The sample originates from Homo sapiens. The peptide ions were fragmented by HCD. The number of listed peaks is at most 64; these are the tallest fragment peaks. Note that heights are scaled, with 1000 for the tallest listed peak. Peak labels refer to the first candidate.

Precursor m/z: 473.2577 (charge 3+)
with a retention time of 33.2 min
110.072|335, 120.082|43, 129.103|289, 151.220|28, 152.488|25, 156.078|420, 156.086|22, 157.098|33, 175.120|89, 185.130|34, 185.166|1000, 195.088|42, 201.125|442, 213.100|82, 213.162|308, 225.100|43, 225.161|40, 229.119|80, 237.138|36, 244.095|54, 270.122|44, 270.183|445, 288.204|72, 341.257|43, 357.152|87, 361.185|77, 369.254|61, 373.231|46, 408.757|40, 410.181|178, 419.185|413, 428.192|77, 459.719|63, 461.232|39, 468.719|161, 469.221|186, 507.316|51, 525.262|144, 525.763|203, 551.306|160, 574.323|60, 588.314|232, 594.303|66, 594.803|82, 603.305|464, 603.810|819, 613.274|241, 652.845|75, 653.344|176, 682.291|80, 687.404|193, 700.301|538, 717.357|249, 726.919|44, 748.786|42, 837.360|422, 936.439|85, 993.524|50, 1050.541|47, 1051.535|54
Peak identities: y1 +H = 156.078, y2 +G = 213.100, y3 +G = 270.122, y4 +S = 357.152, y5 +A = 428.192, y7 +GQ = 613.274, y8 +S = 700.301, y9 +H = 837.360, y9^2 = 419.185, y10 +V = 936.439, y10^2 = 468.719, y11^2 +L = 525.262, y13^2 +GV = 603.305, y14^2 +V = 652.845, b2 +LV = 213.162, b3 +G = 270.183, b4 +V = 369.254, y2-H2O = 195.088, y5-H2O = 410.181, y8-H2O = 682.291, y10-H2O^2 = 459.719, y13-H2O^2 = 594.303, y13-NH3^2 = 594.803, a2 = 185.166, a4 = 341.257, int. VG-CO = 129.103, int. VG = 157.098, int. HS = 225.100, int. VH = 237.138, imm. H = 110.072, y10^2 M+1 = 469.221
Plausible peptides:
1) LVGVLVHSGQASGGH, 99%
Elemental formula: C61H100N20O19 | Theoretical neutral mass: 1416.7474 Da | Matched intensity: 65% | Neutral mass: 1416.751 Da | Residues the ladder does not order: G9-Q10